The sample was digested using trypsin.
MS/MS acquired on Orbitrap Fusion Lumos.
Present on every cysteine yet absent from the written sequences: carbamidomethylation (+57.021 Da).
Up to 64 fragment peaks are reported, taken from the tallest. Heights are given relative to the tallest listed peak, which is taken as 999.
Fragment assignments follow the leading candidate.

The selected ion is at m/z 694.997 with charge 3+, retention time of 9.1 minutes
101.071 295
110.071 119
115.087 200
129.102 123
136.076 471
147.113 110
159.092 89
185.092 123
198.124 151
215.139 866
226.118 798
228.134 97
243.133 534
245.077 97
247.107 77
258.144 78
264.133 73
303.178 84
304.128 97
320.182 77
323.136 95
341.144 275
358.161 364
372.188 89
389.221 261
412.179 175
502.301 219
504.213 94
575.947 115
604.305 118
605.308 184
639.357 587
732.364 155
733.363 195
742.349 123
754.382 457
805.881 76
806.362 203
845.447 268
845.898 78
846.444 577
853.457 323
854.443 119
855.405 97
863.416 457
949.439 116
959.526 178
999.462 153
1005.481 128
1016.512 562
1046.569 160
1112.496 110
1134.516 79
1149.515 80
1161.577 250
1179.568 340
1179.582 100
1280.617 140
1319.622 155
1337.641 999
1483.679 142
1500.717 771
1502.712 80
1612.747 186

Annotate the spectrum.
147.113 is y1, 389.221 is y3, 502.301 is y4, 639.357 is y5, 320.182 is y5(2+), 754.382 is y6, 853.457 is y7, 1016.512 is y8, 1179.582 is y9, 1280.617 is y10, 1337.641 is y11, 1500.717 is y12, 863.416 is y14(2+), 575.947 is y14(3+), 243.133 is b2, 358.161 is b3, 129.102 is y1-H2O, 258.144 is y2-NH3, 372.188 is y3-NH3, 1161.577 is y9-H2O, 1319.622 is y11-H2O, 1483.679 is y12-NH3, 742.349 is y12-NH3(2+), 805.881 is y13-H2O(2+), 806.362 is y13-NH3(2+), 215.139 is a2, 198.124 is int(PQ-CO), 226.118 is int(PQ), 228.134 is int(LN), 245.077 is int(ED), 341.144 is int(DPQ), 504.213 is int(DPQY), 101.071 is imm Q, 110.071 is imm H, 136.076 is imm Y

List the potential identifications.
IEDPQYGTYYVDHLNQK
Confidence in the match: 99%